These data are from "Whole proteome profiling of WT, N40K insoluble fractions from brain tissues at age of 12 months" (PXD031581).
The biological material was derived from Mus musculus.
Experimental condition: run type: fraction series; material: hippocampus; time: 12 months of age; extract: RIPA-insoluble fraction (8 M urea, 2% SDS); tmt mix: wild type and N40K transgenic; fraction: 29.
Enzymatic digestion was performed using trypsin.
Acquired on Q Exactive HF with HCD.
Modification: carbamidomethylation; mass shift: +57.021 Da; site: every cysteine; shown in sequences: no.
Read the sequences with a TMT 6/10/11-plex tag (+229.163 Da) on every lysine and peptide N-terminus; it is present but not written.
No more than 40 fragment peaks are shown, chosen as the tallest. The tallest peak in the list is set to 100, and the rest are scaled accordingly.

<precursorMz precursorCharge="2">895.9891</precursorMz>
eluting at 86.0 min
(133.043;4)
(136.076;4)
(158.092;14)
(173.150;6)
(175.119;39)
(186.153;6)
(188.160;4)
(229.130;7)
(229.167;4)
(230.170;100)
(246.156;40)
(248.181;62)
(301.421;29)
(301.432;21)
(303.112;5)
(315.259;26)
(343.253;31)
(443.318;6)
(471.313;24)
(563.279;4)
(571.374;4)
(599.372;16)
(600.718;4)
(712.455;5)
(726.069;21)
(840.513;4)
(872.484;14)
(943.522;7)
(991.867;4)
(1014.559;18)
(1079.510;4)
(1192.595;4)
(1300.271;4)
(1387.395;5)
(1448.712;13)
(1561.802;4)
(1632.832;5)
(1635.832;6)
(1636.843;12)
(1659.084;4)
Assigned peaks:
175.12  y1
246.16  y2
563.28  y5
1079.51  y10
1192.60  y11
1448.71  y13
343.25  b1
471.31  b2
599.37  b3
712.46  b4
872.48  b5
943.52  b6
1014.56  b7
158.09  y1-NH3
229.13  y2-NH3
315.26  a1
443.32  a2
571.37  a3
303.11  internal-CAA
133.04  imm C(cam)
230.17  whole tag
Plausible peptides:
1. LQQLCAALTSTEAR (prob. 99%)
Modifications: only the fixed ones
Calculated mass: 1789.9559 Da
Precursor mass error: +4.3 ppm
Intensity explained: 65%
Backbone bonds with an ion: 10 of 13
Protein: Pericentrin (Pcnt, P48725)
Protein positions: 2180-2193
Organism: Mus musculus
Neutral mass: 1789.964 Da
Order taken from the database: L8-T9, S10-E12